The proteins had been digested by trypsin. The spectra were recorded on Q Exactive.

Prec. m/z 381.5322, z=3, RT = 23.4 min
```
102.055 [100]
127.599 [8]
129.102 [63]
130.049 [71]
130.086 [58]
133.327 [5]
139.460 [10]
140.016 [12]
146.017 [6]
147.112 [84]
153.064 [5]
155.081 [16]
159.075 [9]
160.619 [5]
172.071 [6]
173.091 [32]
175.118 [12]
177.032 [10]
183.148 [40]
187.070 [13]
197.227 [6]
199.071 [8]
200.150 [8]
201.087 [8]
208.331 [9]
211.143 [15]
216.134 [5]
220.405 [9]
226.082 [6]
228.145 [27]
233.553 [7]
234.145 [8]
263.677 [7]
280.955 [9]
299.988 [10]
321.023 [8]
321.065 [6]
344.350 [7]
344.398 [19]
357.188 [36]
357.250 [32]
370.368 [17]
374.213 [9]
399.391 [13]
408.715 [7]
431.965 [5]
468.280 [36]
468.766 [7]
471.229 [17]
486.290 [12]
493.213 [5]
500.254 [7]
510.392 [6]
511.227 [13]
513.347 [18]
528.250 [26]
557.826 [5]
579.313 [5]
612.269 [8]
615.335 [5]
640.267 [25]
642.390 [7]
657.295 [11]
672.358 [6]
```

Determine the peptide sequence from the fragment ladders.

Since the precursor at m/z 381.5322 has charge 3+, its neutral mass is 1141.575 Da.

y series, read from the C-terminus, beginning at water plus a proton (19.018):
y1 147.112: +128.094 = K
y3 357.250: +210.138 = perhaps L/I + P (order unknown)
y4 486.290: +129.040 = E
y5 615.335: +129.045 = E
y6 672.358: +57.023 = G
The last y ion falls 470.22 short of MH+, which corresponds to a stretch that the mass alone does not identify

From a start of one proton (1.007), the b ions read from the N-terminal end:
b2 228.145: +227.138 = perhaps A + R, or L/I + N, or Q + V (order unknown)
b3 357.188: +129.043 = E
b4 471.229: +114.041 = N
b5 528.250: +57.021 = G
b6 657.295: +129.045 = E

The steps fix (227.138 Da)ENGEE(210.138 Da)K, where a mass stands for residues that they leave open.

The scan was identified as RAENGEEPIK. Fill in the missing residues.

Gap 227.138 -> RA (227.138)
Gap 210.138 -> PI (210.137)
Its calculated mass is 1141.573 Da, and the precursor gives 1141.575.

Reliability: very strong, 99%
Interpreted peaks: [(147.112, "y1"), (357.250, "y3"), (486.290, "y4"), (615.335, "y5"), (672.358, "y6"), (228.145, "b2"), (357.188, "b3"), (471.229, "b4"), (528.250, "b5"), (657.295, "b6"), (129.102, "y1-H2O"), (130.086, "y1-NH3"), (468.280, "y4-H2O"), (511.227, "b5-NH3"), (640.267, "b6-NH3"), (200.150, "a2"), (500.254, "a5"), (102.055, "E immonium")]